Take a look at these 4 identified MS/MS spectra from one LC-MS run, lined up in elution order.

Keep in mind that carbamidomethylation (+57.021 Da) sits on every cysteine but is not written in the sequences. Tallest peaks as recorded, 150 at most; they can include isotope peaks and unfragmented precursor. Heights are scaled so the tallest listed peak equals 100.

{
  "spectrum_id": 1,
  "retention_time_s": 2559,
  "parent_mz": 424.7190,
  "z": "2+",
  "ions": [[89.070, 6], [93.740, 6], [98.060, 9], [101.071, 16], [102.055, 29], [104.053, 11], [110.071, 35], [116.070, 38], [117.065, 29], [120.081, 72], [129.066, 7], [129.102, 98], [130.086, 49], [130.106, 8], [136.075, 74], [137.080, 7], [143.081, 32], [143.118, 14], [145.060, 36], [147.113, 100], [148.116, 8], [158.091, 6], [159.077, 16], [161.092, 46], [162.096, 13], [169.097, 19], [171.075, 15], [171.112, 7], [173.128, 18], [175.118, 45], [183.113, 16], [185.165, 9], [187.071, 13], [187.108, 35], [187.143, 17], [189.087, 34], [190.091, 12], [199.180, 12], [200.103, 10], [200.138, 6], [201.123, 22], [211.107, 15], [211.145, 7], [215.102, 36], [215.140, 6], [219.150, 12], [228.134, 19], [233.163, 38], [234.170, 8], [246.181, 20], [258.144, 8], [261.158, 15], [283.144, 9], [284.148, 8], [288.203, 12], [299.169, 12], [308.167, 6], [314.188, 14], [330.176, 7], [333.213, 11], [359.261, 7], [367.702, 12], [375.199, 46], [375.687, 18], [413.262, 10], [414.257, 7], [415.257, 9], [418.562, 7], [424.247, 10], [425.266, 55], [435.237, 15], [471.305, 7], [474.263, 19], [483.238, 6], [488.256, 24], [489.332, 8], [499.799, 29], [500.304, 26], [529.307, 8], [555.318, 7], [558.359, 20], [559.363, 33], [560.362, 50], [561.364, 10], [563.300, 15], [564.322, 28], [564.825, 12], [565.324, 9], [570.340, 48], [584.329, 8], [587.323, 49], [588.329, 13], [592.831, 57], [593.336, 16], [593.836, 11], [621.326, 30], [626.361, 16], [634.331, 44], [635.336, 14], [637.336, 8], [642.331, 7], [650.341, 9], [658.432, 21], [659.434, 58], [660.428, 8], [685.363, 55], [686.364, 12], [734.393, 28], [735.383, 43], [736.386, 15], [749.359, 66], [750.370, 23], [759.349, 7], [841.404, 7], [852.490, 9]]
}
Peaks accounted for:
immonium Q	101.071
immonium M	104.053
y(1)-NH3	158.091
y(1)	175.118
a(2)	187.108
b(2)	215.102
a(3)	258.144
y(2)	288.203
y(3)	435.237
y(4)	563.300
y(5)	634.331
y(5) isotope	635.336
y(6)-CH4SO	685.363
y(6)-CH4SO isotope	686.364
y(6)	749.359
Sequence: VDAQM[Oxidation]LR (90%)
Bonds covered: 6 of 6

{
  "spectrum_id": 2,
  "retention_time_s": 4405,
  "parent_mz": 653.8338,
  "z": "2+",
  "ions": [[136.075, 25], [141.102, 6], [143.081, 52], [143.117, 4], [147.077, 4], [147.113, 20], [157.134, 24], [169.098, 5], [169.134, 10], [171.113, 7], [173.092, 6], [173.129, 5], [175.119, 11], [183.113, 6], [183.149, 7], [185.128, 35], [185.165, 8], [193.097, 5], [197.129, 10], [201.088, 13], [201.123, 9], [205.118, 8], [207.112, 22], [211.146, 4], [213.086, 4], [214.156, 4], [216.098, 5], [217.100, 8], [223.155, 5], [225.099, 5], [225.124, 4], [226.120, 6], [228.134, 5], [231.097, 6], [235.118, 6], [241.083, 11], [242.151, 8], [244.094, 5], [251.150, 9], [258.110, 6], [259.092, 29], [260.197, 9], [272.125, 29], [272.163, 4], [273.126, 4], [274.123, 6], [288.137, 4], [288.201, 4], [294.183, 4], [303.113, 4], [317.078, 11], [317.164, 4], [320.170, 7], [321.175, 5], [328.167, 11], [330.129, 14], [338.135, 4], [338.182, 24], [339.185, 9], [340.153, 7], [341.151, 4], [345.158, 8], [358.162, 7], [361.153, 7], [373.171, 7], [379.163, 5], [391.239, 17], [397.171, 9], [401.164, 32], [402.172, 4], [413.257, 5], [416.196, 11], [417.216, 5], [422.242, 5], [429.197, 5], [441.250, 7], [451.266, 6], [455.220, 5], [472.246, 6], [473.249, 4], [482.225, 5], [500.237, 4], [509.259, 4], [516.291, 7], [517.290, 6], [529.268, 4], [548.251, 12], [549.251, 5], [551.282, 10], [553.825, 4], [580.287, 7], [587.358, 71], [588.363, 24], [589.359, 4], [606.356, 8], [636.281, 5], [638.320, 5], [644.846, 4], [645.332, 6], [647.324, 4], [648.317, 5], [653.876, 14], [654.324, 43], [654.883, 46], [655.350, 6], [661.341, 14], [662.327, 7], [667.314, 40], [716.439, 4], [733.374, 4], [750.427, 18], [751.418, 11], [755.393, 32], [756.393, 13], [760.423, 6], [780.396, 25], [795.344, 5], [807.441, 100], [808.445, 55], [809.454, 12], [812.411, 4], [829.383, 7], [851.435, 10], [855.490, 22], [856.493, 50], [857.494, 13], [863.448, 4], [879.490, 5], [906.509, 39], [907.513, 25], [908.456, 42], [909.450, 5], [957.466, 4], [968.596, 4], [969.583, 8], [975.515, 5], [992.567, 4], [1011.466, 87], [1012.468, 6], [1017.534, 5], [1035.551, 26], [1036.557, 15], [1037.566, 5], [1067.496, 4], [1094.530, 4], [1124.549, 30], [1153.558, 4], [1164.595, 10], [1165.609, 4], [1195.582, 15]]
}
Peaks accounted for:
immonium Y	136.075
b(2)	143.081
y(1)	147.113
y(2)	260.197
b(3)	272.125
b(3) isotope	273.126
internal-PVM	328.167
internal-AEE	330.129
internal-EEV-H2O	340.153
internal-EEV	358.162
a(4)	373.171
y(3)	391.239
b(4)	401.164
internal-VGYP	417.216
internal-AEEV	429.197
internal-PVMI	441.250
b(5)-H2O	482.225
b(5)	500.237
y(5)	587.358
y(5) isotope	588.363
p-NH3^2	645.332
y(6)	750.427
y(7)	807.441
y(7) isotope	808.445
y(7) 2nd isotope	809.454
y(8)	906.509
y(8) isotope	907.513
y(9)-H2O	1017.534
y(9)	1035.551
y(9) isotope	1036.557
y(9) 2nd isotope	1037.566
y(10)	1164.595
Sequence: AAEEVGYPVMIK (99%)
Bonds covered: 9 of 11

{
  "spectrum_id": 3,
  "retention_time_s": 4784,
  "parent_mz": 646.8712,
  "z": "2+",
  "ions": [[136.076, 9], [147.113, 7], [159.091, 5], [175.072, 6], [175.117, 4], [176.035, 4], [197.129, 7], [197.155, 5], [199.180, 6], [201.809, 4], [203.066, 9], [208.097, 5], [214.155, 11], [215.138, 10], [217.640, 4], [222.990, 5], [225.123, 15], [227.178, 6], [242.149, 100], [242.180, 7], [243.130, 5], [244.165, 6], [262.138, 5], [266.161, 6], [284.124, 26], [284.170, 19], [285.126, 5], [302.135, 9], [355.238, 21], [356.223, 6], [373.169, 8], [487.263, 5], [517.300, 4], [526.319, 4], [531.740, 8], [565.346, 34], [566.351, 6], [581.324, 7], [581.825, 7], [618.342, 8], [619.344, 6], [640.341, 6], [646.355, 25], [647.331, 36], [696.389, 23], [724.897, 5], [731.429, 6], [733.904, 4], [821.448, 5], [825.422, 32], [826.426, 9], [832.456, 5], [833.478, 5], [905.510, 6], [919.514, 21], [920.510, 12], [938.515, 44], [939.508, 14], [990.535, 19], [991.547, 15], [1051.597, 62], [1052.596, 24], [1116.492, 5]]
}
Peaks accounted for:
y(1)	147.113
internal-IL-CO	199.180
a(2)	214.155
b(2)-NH3	225.123
internal-IL	227.178
b(2)	242.149
y(2)-H2O	266.161
y(2)	284.170
b(3)	355.238
y(9)-H2O^2	517.300
y(5)	565.346
y(5) isotope	566.351
y(10)-H2O^2	581.324
y(10)-NH3^2	581.825
y(6)	696.389
y(7)	825.422
y(7) isotope	826.426
y(8)	938.515
y(9)	1051.597
y(9) isotope	1052.596
Sequence: LQILEMPLAHK (99%)
Bonds covered: 7 of 10
Likely co-fragmented peptide: DSVASTITGVVDK (2+), giving b(2) 203.066, y(2) 262.138, b(3) 302.135, b(4) 373.169, y(6) 618.342, y(7) 731.429, y(9) 919.514

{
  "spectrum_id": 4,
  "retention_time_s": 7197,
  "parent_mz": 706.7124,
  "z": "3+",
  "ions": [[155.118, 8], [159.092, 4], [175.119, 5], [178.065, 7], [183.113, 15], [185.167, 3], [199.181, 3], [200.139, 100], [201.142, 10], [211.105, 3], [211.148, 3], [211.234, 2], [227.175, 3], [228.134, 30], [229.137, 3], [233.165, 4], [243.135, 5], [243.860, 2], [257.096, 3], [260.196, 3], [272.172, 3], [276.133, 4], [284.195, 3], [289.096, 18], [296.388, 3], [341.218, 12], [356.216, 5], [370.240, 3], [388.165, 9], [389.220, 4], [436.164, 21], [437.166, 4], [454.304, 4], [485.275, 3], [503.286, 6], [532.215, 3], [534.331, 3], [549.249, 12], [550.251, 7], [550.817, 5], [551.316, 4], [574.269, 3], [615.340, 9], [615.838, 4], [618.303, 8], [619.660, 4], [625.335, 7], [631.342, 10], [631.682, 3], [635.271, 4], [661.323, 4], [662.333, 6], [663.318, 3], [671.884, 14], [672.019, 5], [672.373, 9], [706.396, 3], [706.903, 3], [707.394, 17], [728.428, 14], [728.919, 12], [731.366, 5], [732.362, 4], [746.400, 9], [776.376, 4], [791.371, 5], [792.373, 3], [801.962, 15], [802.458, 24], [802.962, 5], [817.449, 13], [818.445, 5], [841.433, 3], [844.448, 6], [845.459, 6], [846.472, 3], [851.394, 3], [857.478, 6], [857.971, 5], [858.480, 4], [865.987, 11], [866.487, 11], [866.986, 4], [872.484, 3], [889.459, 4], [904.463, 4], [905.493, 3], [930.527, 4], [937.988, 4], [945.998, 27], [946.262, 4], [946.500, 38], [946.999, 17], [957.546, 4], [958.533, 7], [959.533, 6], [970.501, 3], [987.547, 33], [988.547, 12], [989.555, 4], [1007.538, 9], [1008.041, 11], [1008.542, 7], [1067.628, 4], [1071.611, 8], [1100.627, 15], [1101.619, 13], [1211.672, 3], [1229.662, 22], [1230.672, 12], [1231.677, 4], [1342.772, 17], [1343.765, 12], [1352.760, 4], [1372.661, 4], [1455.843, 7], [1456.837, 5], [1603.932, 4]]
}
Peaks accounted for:
internal-LI-CO	199.181
a(2)	200.139
a(2) isotope	201.142
b(2)-NH3	211.105
internal-LI	227.175
b(2)	228.134
b(2) isotope	229.137
y(4)-H2O^2	243.135
y(2)	260.196
internal-QF	276.133
internal-IGL	284.195
internal-CQ	289.096
internal-LIE	356.216
b(3)	388.165
internal-QFL	389.220
internal-CQF	436.164
internal-CQF isotope	437.166
y(4)-H2O	485.275
y(4)	503.286
internal-ICQF	549.249
internal-ICQF isotope	550.251
y(10)^2	550.817
y(10)^2 isotope	551.316
y(11)^2	615.340
y(11)^2 isotope	615.838
y(5)	618.303
y(12)^2	671.884
y(13)^2	728.428
y(6)	746.400
b(6)	776.376
y(14)^2	801.962
y(14)^2 isotope	802.458
y(14)^2 2nd isotope	802.962
y(7)	817.449
y(7) isotope	818.445
y(15)-NH3^2	857.478
y(15)^2	865.987
y(15)^2 isotope	866.487
y(15)^2 2nd isotope	866.986
b(7)	889.459
y(8)	930.527
y(16)^2	945.998
y(16)^2 isotope	946.500
y(16)^2 2nd isotope	946.999
y(9)-NH3	970.501
y(9)	987.547
y(9) isotope	988.547
y(9) 2nd isotope	989.555
y(10)	1100.627
y(11)-H2O	1211.672
y(11)	1229.662
y(11) isotope	1230.672
y(11) 2nd isotope	1231.677
y(12)	1342.772
y(12) isotope	1343.765
y(13)	1455.843
y(13) isotope	1456.837
Sequence: NICQFLIEIGLAKDDQLK (99%)
Bonds covered: 14 of 17
Likely co-fragmented peptide: LNIIIIAEGAIDR (2+), giving y(1) 175.119, b(3) 341.218, b(4) 454.304, y(7) 731.366, y(8) 844.448

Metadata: Sampled organism(s): Cricetulus griseus. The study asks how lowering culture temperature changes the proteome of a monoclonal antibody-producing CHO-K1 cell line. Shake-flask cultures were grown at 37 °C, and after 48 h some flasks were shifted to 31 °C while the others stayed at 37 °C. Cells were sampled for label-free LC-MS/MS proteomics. The sample: strain: CHO-K1 (monoclonal antibody producing); material: cells; medium: SFM-II; treatment: 37 °C (no shift). Digestion was done with trypsin. The measurements used Orbitrap Eclipse as the mass spectrometer and HCD for fragmentation.